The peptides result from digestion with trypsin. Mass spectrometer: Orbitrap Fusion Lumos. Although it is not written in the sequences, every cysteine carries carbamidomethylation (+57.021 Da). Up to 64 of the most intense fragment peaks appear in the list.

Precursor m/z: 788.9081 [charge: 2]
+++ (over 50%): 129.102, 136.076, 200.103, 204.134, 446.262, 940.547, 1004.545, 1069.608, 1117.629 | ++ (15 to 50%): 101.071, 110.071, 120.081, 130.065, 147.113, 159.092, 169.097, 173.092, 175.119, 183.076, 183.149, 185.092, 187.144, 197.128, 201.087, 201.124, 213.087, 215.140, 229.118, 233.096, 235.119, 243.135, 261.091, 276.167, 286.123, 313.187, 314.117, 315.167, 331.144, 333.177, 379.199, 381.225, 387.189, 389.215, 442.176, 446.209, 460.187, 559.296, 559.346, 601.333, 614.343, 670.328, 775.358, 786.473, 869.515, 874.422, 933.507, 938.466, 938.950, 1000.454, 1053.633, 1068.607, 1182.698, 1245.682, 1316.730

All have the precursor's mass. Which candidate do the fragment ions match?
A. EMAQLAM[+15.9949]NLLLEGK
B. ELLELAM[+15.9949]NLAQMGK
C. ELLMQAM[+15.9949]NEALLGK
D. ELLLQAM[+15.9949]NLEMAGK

Candidate A: EMAQLAM[+15.9949]NLLLEGK. Matched b and y fragment ions: 13 for A, 3 for B, 3 for C and 3 for D.

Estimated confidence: 99%
Labelled peaks: 101.071 -> imm(Q), 129.102 -> y1-H2O, 147.113 -> y1, 204.134 -> y2, 233.096 -> a2, 261.091 -> b2, 313.187 -> int(AQL), 314.117 -> b3-H2O, 315.167 -> y3-H2O, 331.144 -> int(MAQ), 333.177 -> y3, 442.176 -> b4-H2O, 446.209 -> int(LAM[+15.9949]N), 446.262 -> y4, 460.187 -> b4, 559.346 -> y5, 614.343 -> y11-H2O++, 786.473 -> y7, 869.515 -> y8-CH4SO, 933.507 -> y8, 940.547 -> y9-CH4SO, 1000.454 -> b9-H2O, 1004.545 -> y9, 1053.633 -> y10-CH4SO, 1117.629 -> y10, 1245.682 -> y11, 1316.730 -> y12